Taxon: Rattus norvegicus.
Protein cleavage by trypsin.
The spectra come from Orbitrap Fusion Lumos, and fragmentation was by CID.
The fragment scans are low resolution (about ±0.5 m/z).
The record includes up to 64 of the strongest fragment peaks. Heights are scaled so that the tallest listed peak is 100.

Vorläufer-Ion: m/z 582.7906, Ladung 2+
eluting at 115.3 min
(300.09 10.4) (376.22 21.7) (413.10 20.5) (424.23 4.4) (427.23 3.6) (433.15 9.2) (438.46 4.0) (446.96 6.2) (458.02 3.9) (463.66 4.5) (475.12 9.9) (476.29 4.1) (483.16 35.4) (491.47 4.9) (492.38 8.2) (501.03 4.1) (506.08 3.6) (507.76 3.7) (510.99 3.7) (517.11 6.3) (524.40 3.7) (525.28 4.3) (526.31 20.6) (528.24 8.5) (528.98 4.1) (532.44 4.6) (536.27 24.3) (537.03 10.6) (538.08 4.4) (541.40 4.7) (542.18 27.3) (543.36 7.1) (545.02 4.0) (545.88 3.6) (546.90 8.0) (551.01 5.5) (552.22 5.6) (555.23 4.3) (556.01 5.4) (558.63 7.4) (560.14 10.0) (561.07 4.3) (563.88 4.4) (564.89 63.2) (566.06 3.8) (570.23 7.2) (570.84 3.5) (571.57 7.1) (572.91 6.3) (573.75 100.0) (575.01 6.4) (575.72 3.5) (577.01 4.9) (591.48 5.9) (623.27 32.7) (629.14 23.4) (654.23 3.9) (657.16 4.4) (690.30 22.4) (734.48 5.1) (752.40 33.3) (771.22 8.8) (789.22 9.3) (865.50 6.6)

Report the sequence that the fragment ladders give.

The neutral mass is 1163.567 Da for the 2+ precursor at m/z 582.7906.

Start at 19.018 (water plus a proton) and follow the y series from the C-terminus:
y1 376.22: +357.20 = K(+229.16)
y2 536.27: +160.05 = C(+57.02)
y3 623.27: +87.00 = S
y4 752.40: +129.13 = E
y5 865.50: +113.10 = L/I
From the last y ion up to MH+: 299.07 = a gap consistent with L/I + W

For the b series, read from the N-terminus and start from a proton (1.007):
b ion 300.09: +299.08 = a gap consistent with L/I + W
b ion 413.10: +113.01 = L/I
b ion 542.18: +129.08 = E
b ion 629.14: +86.96 = S
b ion 789.22: +160.08 = C(+57.02)
Difference between MH+ less water and the last b ion: 357.34 = K(+229.16)

Result: (299.08 Da)LESC[Carbamidomethyl]K[TMT6plex], incomplete where a mass is shown. Mass does not tell L from I, so L stands for either.

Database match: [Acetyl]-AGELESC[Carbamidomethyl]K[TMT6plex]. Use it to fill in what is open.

The gap of 299.08 is [Acetyl]-AGE, calculated 299.112.
Whole peptide: calculated 1163.570 Da, measured 1163.567.

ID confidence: high, 99%
Matched peaks: 300.09 = b3 | 376.22 = y1 | 413.10 = b4 | 433.15 = y5++ | 526.31 = y7++ | 536.27 = y2 | 542.18 = b5 | 543.36 = b5 iso1 | 573.75 = prec-H2O++ | 623.27 = y3 | 629.14 = b6 | 752.40 = y4 | 771.22 = b7-H2O | 789.22 = b7 | 865.50 = y5